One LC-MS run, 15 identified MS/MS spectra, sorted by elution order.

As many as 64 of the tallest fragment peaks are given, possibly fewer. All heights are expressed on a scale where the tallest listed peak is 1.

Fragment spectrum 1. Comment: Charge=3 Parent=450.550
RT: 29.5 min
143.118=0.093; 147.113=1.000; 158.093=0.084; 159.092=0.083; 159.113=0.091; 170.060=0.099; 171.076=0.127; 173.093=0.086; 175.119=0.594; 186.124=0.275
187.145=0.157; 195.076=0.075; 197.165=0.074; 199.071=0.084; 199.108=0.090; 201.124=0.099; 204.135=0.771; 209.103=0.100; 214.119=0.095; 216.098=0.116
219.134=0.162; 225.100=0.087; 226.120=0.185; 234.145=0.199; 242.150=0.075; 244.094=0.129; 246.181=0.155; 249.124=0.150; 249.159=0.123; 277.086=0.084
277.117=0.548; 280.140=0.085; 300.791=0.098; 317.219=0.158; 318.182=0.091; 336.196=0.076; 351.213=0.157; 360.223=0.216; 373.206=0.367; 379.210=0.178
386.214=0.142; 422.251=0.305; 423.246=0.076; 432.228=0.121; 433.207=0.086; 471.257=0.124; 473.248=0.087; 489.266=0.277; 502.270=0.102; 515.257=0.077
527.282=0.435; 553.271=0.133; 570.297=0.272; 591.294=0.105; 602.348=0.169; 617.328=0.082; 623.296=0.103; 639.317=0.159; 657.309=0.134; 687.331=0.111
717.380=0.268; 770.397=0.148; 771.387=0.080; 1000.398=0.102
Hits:
#1 NEM(+15.99)NKDLENVK (confident, 99%)
Fragment matches: 147.11 is y1; 246.18 is y2; 360.22 is y3; 489.27 is y4; 602.35 is y5; 717.38 is y6; 423.25 is y7^2; 244.09 is b2; 471.26 is y4-H2O; 216.10 is a2

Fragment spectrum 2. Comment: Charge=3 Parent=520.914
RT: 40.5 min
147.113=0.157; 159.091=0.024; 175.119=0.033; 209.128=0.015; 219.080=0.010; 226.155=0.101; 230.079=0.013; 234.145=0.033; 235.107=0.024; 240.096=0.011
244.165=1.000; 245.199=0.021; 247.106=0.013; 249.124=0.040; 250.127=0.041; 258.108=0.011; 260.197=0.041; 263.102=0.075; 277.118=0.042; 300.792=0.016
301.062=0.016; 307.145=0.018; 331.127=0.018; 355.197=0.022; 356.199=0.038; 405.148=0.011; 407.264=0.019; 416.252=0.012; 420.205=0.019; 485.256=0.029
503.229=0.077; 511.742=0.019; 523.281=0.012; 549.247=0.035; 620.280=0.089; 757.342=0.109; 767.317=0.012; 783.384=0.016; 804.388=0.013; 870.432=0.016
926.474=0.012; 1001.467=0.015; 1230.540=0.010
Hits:
#1 KTTNDMIHAENMR (probable, 90%)
Fragment matches: 175.12 is y1; 420.21 is y3; 549.25 is y4; 620.28 is y5; 757.34 is y6; 870.43 is y7; 1001.47 is y8; 1230.54 is y10; 804.39 is b7

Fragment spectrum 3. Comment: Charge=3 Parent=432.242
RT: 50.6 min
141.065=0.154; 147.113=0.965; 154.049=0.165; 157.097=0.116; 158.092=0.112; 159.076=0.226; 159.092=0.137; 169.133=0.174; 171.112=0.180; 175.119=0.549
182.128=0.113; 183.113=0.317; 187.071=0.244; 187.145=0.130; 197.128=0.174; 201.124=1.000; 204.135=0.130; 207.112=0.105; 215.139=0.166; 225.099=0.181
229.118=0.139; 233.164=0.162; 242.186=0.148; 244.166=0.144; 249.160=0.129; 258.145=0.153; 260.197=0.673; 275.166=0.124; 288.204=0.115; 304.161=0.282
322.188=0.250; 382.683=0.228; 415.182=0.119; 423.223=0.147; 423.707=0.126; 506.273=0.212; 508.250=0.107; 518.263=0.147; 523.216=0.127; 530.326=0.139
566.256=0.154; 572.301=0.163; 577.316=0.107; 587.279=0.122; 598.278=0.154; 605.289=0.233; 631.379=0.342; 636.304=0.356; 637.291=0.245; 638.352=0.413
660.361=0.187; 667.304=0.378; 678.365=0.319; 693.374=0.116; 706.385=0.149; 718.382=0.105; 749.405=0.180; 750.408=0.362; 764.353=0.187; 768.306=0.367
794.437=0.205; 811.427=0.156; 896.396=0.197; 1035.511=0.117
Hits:
#1 SHRPVTLEDLK (confident, 98%)
Fragment matches: 147.11 is y1; 260.20 is y2; 225.10 is b2; 577.32 is b5; 678.37 is b6; 1035.51 is b9; 518.26 is b9^2; 242.19 is y2-H2O; 660.36 is b6-H2O

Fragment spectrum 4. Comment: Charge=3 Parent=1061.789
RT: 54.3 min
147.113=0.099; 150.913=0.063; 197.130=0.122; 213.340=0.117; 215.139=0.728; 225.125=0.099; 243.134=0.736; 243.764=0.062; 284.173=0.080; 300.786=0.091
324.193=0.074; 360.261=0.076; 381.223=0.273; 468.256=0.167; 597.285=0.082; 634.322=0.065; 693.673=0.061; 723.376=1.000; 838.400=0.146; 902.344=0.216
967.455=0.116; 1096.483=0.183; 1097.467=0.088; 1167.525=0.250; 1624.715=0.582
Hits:
#1 ELVGDTGSQEGDNEQPSGSEAEEDPSASPHK (probable, 90%)
Fragment matches: 147.11 is y1; 284.17 is y2; 381.22 is y3; 468.26 is y4; 723.38 is y7; 838.40 is y8; 967.46 is y9; 1096.48 is y10; 1167.53 is y11; 1624.72 is y16; 243.13 is b2; 225.13 is b2-H2O; 324.19 is b3-H2O; 597.29 is b6-H2O; 215.14 is a2

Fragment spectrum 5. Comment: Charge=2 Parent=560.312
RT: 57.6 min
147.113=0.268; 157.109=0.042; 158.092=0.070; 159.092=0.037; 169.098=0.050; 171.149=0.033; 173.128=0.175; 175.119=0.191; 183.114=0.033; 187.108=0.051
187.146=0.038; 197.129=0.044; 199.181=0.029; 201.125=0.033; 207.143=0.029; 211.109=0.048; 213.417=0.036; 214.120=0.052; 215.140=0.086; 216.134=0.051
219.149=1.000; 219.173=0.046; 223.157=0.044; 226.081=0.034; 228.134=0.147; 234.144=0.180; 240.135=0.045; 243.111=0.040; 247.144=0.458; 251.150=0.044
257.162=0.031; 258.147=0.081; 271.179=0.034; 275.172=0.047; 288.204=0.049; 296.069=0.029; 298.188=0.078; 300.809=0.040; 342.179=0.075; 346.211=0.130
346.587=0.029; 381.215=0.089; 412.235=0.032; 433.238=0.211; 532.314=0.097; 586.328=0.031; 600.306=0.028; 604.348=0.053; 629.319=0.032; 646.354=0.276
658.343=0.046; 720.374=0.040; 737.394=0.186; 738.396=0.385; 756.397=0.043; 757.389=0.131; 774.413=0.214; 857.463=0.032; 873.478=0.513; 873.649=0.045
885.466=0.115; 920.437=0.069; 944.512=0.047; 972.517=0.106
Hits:
#1 FVVQNVSAQK (confident, 99%)
Fragment matches: 147.11 is y1; 275.17 is y2; 433.24 is y4; 532.31 is y5; 646.35 is y6; 873.48 is y8; 247.14 is b2; 346.21 is b3; 774.41 is b7; 257.16 is y2-H2O; 258.15 is y2-NH3; 629.32 is y6-NH3; 756.40 is b7-H2O; 757.39 is b7-NH3; 219.15 is a2; 169.10 is internal VS-H2O; 187.11 is internal VS; 214.12 is internal NV; 228.13 is internal VQ; 243.11 is internal QN; 342.18 is internal VQN

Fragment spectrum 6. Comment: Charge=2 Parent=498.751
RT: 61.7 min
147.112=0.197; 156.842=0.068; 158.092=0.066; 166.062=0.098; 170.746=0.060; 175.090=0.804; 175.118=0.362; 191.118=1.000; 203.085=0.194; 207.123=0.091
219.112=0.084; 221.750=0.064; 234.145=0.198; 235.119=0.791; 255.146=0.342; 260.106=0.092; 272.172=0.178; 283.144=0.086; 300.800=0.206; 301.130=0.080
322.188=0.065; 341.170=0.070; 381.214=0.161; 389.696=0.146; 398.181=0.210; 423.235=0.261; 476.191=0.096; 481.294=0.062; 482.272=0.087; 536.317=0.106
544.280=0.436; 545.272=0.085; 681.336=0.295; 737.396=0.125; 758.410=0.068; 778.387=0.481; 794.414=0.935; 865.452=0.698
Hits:
#1 MAGSNITFR (confident, 99%)
Fragment matches: 175.12 is y1; 322.19 is y2; 423.24 is y3; 536.32 is y4; 737.40 is y6; 794.41 is y7; 865.45 is y8; 203.09 is b2; 260.11 is b3; 158.09 is y1-NH3; 175.09 is a2

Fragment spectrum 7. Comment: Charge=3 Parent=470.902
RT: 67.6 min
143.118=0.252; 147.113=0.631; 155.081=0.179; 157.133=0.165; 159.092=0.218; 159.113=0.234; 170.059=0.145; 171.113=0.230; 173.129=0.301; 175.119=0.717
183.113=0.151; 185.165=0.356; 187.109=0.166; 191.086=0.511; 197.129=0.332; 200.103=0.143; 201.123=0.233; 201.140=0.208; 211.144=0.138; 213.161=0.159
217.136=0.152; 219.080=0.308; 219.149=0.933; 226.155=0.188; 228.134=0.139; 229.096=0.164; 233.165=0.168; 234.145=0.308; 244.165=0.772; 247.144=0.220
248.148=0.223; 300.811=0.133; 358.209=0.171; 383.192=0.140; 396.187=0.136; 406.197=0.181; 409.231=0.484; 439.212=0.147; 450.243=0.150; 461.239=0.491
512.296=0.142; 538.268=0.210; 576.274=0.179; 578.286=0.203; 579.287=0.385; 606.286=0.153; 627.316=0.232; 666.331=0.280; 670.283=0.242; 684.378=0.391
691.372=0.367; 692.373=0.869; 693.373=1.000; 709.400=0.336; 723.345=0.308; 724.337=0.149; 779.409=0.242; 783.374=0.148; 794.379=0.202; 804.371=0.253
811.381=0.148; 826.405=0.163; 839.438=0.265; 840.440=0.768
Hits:
#1 VAQWM(+15.99)IQEPHR (probable, 90%)
Fragment matches: 175.12 is y1; 409.23 is y3; 538.27 is y4; 666.33 is y5; 779.41 is y6; 171.11 is b2; 143.12 is a2; 159.09 is Imm-W

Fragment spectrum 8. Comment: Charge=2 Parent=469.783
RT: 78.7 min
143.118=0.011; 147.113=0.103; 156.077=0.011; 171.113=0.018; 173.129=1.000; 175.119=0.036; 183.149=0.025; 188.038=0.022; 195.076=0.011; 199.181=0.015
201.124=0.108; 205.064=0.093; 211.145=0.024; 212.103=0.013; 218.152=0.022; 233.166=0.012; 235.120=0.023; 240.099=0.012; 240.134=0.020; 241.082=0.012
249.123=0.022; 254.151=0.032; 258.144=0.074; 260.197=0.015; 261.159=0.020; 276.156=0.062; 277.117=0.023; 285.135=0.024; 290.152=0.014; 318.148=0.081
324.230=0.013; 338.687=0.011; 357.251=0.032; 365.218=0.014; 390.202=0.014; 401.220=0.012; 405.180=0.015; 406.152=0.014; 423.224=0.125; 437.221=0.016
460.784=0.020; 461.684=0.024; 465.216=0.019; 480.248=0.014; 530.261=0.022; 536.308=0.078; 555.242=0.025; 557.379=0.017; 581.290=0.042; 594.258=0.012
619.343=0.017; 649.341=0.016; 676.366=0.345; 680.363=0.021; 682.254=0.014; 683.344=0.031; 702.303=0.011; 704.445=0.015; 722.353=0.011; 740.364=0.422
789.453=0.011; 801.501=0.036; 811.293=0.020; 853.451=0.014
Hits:
#1 HPFLVGLR (probable, 90%)
Fragment matches: 175.12 is y1; 557.38 is y5; 704.45 is y6; 801.50 is y7; 235.12 is b2
Probable co-eluting peptide: SLGM(+15.99)IFEK (2+), giving 147.11 is y1; 201.12 is b2; 258.14 is b3; 276.16 is y2; 405.18 is b4; 423.22 is y3; 536.31 is y4; 683.34 is y5; 740.36 is y6; 853.45 is y7

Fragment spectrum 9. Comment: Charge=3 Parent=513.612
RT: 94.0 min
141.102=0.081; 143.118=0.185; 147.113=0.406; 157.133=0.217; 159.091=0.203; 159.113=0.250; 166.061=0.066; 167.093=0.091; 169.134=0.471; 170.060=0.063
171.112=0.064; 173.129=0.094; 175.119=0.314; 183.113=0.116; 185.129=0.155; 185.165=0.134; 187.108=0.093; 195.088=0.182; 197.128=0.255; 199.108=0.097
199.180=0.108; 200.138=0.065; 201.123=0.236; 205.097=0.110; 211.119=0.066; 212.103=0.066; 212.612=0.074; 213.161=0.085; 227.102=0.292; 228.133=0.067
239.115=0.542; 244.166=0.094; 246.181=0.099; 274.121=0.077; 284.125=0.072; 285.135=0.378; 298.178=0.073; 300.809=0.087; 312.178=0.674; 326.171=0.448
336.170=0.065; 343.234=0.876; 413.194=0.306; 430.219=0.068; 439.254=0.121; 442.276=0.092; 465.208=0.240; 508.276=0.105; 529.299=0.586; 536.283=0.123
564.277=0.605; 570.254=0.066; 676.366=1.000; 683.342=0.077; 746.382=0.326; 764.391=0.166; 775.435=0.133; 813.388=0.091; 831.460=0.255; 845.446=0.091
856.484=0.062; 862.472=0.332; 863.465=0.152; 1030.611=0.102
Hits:
#1 THPEVISVFGEPVK (confident, 99%)
Fragment matches: 147.11 is y1; 246.18 is y2; 343.23 is y3; 529.30 is y5; 676.37 is y6; 775.44 is y7; 862.47 is y8; 239.12 is b2; 336.17 is b3; 465.21 is b4; 564.28 is b5; 764.39 is b7; 863.47 is b8; 746.38 is b7-H2O; 845.45 is b8-H2O; 211.12 is a2; 536.28 is a5; 159.11 is internal SV-CO; 169.13 is internal PV-CO; 173.13 is internal IS-CO; 183.11 is internal IS-H2O; 185.17 is internal VI-CO; 187.11 is internal SV; 197.13 is internal PV; 199.11 is internal PE-CO; 201.12 is internal IS; 205.10 is internal FG; 213.16 is internal VI; 227.10 is internal PE; 284.13 is internal GEP; 326.17 is internal PEV; 439.25 is internal PEVI

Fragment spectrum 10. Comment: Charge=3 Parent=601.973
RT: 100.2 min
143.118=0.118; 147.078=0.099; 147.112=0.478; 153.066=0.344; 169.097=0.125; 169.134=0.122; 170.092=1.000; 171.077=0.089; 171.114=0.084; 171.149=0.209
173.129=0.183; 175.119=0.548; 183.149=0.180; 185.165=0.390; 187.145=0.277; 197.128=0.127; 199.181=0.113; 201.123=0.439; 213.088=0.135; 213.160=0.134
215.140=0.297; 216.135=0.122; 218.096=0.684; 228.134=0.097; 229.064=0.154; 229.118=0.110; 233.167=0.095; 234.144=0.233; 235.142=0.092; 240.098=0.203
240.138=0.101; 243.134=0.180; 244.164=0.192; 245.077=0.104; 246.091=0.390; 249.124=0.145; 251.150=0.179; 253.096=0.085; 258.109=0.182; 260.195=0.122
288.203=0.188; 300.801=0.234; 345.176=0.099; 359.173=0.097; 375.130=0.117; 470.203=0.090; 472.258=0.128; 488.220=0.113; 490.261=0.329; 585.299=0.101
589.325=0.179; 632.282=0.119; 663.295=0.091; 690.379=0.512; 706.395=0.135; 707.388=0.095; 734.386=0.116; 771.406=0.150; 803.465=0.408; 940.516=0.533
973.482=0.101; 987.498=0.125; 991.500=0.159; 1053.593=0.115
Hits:
#1 NMEQFTIHITVGAQSK (confident, 99%)
Fragment matches: 147.11 is y1; 234.14 is y2; 490.26 is y5; 589.33 is y6; 690.38 is y7; 803.47 is y8; 940.52 is y9; 1053.59 is y10; 246.09 is b2; 375.13 is b3; 216.14 is y2-H2O; 345.18 is y3-NH3; 472.26 is y5-H2O; 706.40 is y13-H2O^2; 771.41 is y14-NH3^2; 229.06 is b2-NH3; 218.10 is a2; 228.13 is internal VGA

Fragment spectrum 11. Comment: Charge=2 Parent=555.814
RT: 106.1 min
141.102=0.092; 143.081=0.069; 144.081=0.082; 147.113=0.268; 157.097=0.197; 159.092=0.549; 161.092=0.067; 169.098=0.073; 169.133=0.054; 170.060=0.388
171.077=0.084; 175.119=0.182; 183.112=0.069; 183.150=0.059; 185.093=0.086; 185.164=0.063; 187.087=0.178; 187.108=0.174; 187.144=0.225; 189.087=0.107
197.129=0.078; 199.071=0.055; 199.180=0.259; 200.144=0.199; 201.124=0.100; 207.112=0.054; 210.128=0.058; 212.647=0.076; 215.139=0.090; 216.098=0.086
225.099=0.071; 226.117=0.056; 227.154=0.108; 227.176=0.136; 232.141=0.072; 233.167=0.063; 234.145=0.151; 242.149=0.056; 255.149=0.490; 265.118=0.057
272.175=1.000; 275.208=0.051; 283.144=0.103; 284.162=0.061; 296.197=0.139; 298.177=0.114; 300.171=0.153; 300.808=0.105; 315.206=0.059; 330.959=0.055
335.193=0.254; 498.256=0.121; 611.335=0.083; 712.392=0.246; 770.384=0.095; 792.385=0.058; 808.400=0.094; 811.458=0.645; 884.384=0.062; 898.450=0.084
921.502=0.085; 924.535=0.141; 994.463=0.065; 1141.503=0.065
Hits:
#1 WIVTLYTSK (confident, 99%)
Fragment matches: 147.11 is y1; 234.15 is y2; 335.19 is y3; 498.26 is y4; 611.34 is y5; 712.39 is y6; 811.46 is y7; 924.54 is y8; 300.17 is b2; 272.18 is a2; 159.09 is Imm-W

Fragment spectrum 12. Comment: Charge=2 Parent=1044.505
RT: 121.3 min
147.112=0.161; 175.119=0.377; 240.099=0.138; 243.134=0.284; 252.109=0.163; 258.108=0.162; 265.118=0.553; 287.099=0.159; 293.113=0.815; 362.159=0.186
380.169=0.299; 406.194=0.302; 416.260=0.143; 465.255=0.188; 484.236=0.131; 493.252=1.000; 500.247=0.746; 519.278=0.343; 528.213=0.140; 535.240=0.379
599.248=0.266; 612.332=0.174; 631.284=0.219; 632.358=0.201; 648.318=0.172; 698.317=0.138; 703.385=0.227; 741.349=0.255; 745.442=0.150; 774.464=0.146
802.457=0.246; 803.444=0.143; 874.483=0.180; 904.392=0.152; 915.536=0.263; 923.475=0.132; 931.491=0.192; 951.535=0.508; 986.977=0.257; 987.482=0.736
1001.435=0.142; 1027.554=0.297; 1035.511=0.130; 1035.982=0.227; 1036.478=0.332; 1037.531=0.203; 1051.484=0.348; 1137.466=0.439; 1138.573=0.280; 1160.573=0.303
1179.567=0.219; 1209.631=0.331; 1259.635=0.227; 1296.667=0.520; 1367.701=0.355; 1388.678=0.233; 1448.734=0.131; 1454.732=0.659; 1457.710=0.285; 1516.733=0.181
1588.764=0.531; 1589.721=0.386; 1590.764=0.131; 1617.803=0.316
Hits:
#1 DRLDMPYMDAVVHEIQR (probable, 90%)
Fragment matches: 175.12 is y1; 416.26 is y3; 951.54 is y8; 1457.71 is y12; 1588.76 is y13; 986.98 is y16^2; 500.25 is b4; 631.28 is b5; 1137.47 is b9; 1035.51 is precursor-H2O^2; 1035.98 is precursor-NH3^2; 1036.48 is precursor-NH3^2+i

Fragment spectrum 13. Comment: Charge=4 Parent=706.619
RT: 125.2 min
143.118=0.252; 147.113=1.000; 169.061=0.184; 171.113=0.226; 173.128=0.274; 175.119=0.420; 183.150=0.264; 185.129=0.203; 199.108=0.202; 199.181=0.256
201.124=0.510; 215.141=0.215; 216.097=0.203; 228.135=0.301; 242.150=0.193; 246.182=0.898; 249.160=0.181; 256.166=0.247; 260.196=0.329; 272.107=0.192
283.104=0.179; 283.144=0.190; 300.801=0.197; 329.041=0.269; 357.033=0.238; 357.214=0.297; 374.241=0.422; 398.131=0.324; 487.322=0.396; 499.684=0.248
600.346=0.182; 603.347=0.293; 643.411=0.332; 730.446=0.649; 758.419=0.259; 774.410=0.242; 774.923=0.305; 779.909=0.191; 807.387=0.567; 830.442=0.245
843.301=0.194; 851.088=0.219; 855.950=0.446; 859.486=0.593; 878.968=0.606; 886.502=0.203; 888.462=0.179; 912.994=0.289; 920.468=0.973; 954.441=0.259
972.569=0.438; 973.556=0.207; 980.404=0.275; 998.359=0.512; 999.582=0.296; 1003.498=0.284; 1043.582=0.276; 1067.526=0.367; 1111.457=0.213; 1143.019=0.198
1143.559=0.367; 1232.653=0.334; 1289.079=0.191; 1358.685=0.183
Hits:
#1 SSDLKFEIFPTSISKDELQNHFIK (probable, 90%)
Fragment matches: 147.11 is y1; 260.20 is y2; 1143.56 is y9; 1358.69 is y11; 779.91 is y13^2; 830.44 is y14^2; 878.97 is y15^2; 807.39 is b7; 920.47 is b8; 1067.53 is b9; 357.21 is internal DLK

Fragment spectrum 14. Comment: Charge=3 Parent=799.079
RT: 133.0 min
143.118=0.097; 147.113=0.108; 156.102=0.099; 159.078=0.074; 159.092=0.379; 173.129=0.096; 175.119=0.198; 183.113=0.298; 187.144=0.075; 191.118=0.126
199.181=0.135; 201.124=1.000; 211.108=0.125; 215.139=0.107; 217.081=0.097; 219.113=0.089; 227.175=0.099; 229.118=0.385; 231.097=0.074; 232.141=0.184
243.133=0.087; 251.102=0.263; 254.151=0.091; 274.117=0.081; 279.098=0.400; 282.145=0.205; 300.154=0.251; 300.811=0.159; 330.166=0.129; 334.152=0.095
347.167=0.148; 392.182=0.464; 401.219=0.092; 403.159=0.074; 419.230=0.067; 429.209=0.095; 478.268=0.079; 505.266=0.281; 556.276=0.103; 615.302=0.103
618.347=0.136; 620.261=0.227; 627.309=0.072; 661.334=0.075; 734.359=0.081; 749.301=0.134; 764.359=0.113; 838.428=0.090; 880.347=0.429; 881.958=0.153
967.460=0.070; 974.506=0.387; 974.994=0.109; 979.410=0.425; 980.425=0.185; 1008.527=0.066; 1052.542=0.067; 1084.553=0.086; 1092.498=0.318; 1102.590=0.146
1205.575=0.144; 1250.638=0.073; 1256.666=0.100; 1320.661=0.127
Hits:
#1 EVAFWSELLAM(+15.99)KPLHAGHTEL (confident, 99%)
Fragment matches: 556.28 is y5; 627.31 is y6; 764.36 is y7; 974.51 is y9; 1102.59 is y10; 1320.66 is y12; 881.96 is y16^2; 974.99 is y17^2; 229.12 is b2; 300.15 is b3; 243.13 is y2-H2O; 1256.67 is y12-CH4SO; 211.11 is b2-H2O; 282.15 is b3-H2O; 429.21 is b4-H2O; 615.30 is b5-H2O; 1008.53 is b18-H2O^2; 201.12 is a2; 330.17 is internal SEL; 403.16 is internal WSE; 159.09 is Imm-W
Probable co-eluting peptide: DYLLLVMEGTDDGR (2+), giving 175.12 is y1; 232.14 is y2; 279.10 is b2; 347.17 is y3; 392.18 is b3; 505.27 is b4; 618.35 is b5; 620.26 is y6; 749.30 is y7; 880.35 is y8; 979.41 is y9; 1092.50 is y10; 1205.58 is y11

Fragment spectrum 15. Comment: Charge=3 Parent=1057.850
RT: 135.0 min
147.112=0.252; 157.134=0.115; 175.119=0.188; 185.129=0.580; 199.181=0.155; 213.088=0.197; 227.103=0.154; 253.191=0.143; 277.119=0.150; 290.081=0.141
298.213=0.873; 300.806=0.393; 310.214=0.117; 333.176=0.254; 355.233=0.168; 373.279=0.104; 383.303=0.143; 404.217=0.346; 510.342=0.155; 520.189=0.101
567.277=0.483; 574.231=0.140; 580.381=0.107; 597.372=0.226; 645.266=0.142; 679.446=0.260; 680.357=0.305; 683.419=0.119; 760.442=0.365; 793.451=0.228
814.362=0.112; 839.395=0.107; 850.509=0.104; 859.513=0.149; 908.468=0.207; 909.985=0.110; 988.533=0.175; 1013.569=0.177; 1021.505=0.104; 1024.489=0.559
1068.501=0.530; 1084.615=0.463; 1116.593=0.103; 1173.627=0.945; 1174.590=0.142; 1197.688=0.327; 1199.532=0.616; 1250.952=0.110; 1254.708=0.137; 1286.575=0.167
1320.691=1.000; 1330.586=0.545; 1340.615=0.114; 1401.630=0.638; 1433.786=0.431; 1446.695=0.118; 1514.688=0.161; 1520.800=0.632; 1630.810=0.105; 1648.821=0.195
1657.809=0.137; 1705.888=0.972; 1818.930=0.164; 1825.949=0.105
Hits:
#1 KPVIAAVNGYALGGGC(+57.02)ELAMMC(+57.02)DIIYAGEK (confident, 99%)
Fragment matches: 147.11 is y1; 333.18 is y3; 404.22 is y4; 567.28 is y5; 680.36 is y6; 793.45 is y7; 908.47 is y8; 1068.50 is y9; 1199.53 is y10; 1330.59 is y11; 1401.63 is y12; 1514.69 is y13; 580.38 is b6; 679.45 is b7; 850.51 is b9; 1013.57 is b10; 1084.62 is b11; 1197.69 is b12; 1254.71 is b13; 1657.81 is b17; 310.21 is internal PVI; 355.23 is internal VIAA; 520.19 is internal MC(+57.02)DI
Probable co-eluting peptide: LALIGQSLFGQEVYSHLLK (2+), giving 185.13 is b2; 298.21 is b3; 373.28 is y3; 510.34 is y4; 597.37 is y5; 1173.63 is y10; 1320.69 is y11; 1520.80 is y13; 1705.89 is y15

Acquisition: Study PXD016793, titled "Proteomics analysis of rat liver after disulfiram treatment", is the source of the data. This one is from Rattus norvegicus. Protease: trypsin. Spectra from Q Exactive, fragmentation method HCD.